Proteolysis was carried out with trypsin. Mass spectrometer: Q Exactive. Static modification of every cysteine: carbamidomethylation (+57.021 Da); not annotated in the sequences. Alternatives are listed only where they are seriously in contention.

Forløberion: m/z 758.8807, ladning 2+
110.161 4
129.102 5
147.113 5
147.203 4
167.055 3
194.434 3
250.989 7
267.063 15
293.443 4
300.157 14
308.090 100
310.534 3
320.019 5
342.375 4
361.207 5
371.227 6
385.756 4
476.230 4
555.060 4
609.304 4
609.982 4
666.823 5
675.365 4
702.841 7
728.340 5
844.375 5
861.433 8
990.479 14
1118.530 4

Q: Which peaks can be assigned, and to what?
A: 147.113 (y1); 361.207 (y3); 476.230 (y4); 675.365 (y6); 861.433 (y8); 990.479 (y9); 1118.530 (y10); 609.304 (y11^2); 666.823 (y12^2); 300.157 (b3); 129.102 (y1-H2O)

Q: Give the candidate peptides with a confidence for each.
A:
1. IADVQEADKADVDK	99%